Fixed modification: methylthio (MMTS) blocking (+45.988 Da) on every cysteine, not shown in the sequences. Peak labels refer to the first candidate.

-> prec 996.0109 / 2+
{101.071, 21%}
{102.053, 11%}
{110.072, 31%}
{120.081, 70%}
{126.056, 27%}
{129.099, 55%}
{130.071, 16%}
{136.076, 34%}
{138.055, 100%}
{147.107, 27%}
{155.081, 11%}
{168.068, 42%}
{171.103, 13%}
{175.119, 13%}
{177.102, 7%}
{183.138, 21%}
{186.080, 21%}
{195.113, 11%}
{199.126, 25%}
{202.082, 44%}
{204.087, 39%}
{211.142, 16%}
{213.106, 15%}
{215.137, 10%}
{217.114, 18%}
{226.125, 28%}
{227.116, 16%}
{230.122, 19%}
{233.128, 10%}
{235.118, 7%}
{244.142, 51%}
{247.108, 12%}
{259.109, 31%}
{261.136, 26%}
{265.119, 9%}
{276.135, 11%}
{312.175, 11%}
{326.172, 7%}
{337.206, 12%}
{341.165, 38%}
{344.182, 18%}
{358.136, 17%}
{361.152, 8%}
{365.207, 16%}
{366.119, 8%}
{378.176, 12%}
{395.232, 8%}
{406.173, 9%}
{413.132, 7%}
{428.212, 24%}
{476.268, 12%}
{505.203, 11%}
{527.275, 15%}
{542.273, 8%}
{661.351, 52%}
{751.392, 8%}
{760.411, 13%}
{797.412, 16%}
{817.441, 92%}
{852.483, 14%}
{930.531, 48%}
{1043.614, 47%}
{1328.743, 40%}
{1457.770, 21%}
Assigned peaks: 476.268 [y4], 661.351 [y6], 760.411 [y7], 817.441 [y8], 930.531 [y9], 1043.614 [y10], 1328.743 [y13], 1457.770 [y14], 202.082 [b2], 406.173 [b4], 378.176 [a4], 101.071 [Imm-Q], 120.081 [Imm-F]
Top candidate: NSGFQEGDIIIGVGQSEIK
Confidence in the match: firm
Monoisotopic mass: 1990.0007 Da
Precursor mass error: +3.3 ppm

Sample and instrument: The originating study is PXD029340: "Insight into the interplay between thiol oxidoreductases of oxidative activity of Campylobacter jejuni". Taxon: Campylobacter jejuni subsp. jejuni 81116. Experimental condition: strain: 81116; genome: CP000814; material: cells; extract: periplasmic proteins (osmotic shock, TCA precipitation); medium: BHI with 5% fetal bovine serum; time: 16-18 h; setting: microaerobic, 37 °C. Protease for the digest: trypsin. Which instrument? Q Exactive.